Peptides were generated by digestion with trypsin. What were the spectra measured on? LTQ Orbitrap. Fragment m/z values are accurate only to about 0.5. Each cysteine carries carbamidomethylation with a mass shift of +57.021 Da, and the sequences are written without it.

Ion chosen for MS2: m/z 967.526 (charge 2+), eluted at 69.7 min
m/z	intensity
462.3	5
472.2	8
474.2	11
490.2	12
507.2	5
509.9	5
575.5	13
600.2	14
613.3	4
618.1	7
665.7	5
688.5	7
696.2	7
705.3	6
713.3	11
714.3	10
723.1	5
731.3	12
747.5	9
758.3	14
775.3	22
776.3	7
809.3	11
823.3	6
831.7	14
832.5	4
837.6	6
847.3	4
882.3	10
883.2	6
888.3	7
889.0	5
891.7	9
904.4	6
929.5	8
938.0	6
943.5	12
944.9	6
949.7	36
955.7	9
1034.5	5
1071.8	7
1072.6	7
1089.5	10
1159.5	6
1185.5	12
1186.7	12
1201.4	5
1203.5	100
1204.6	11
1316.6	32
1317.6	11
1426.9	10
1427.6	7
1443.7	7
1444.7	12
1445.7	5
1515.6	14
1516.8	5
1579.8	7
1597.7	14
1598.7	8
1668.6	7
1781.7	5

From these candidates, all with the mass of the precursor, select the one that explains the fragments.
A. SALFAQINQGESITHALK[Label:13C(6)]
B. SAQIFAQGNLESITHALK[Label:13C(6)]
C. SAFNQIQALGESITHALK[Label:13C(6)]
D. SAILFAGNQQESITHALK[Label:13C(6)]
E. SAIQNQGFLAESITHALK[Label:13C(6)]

Answer: A (SALFAQINQGESITHALK[Label:13C(6)]). The number of matched b and y ions is 22 for A, 13 for B, 12 for C, 12 for D and 13 for E.

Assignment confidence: 0.99
Identified fragments: a5+ (462.3), b5-H2O+ or y9-H2O++ (472.2), y4+ (474.2), b5+ (490.2), b6-H2O+ (600.2), b6+ (618.1), y6+ (688.5), b7-H2O+ (713.3), b7+ (731.3), y14++ or y7-NH3+ (758.3), y7+ (775.3), y7+ M+1 (776.3), y15++ (831.7), y8+ (904.4), y9-H2O+ (943.5), y10+ (1089.5), b11+ (1159.5), y11-H2O+ (1185.5), y11+ (1203.5), y11+ M+1 (1204.6), y12+ (1316.6), y12+ M+1 (1317.6), y13-NH3+ (1427.6), b14-NH3+ (1443.7), y13+ (1444.7), y13+ M+1 (1445.7), b15-H2O+ (1579.8), b15+ (1597.7), b15+ M+1 (1598.7), b16+ (1668.6), b17+ (1781.7)